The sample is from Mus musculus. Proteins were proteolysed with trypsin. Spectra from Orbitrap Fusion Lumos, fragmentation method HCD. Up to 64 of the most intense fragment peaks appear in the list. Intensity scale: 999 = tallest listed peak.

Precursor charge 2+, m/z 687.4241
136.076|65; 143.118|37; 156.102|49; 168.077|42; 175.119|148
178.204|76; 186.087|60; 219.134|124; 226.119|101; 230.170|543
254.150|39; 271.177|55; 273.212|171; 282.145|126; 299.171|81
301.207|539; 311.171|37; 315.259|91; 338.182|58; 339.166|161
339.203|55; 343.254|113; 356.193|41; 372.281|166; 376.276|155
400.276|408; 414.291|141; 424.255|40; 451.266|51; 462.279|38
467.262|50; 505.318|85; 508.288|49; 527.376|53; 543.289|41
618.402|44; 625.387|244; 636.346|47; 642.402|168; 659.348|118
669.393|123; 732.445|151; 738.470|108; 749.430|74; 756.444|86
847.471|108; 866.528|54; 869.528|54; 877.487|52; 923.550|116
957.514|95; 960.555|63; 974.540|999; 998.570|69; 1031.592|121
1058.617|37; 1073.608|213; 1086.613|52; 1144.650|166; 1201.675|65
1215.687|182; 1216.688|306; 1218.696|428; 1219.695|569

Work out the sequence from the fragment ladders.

For the precursor at m/z 687.4241 in charge state 2+, the neutral mass is 1372.834 Da.

y series | from C-terminus | start H2O + H+ (19.018):
y1 376.276: +357.258 = K(+229.16)
y2 505.318: +129.042 = E
y3 618.402: +113.084 = L/I
y4 732.445: +114.043 = N
y5 847.471: +115.026 = D
y6 960.555: +113.084 = L/I
y7 1031.592: +71.037 = A
The whole peptide (MH+) lies 342.25 above the last y ion, matching L/I with the terminal +229.16

b fragments, read from the N-terminus, starting with one proton (1.007):
b1 343.254: +342.247 = L/I with the terminal +229.16
b2 414.291: +71.037 = A
b3 527.376: +113.085 = L/I
b4 642.402: +115.026 = D
b5 756.444: +114.042 = N
b6 869.528: +113.084 = L/I
b7 998.570: +129.042 = E
Taking water and the last b ion from MH+ leaves 357.26 = K(+229.16)

The peptide in the match is [+229.1629]-LAIDNLEK[+229.1629], at 1372.833 Da by calculation. These steps cannot tell L from I.

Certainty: 99%
Ions assigned:
- 230.17: cleaved tag
- 315.26: a1
- 343.25: b1
- 376.28: y1
- 414.29: b2
- 505.32: y2
- 527.38: b3
- 618.40: y3
- 642.40: b4
- 732.45: y4
- 756.44: b5
- 847.47: y5
- 869.53: b6
- 960.56: y6
- 998.57: b7
- 1031.59: y7
Likely interfering peptide: [+229.1629]-AVPQLQGYLR [z=2] - y1 175.12, b2 400.28, y3 451.27, y4 508.29, b4 625.39, y5 636.35, b5 738.47, y6 749.43, b6 866.53, y7 877.49, b7 923.55, y8 974.54, y9 1073.61, b8 1086.61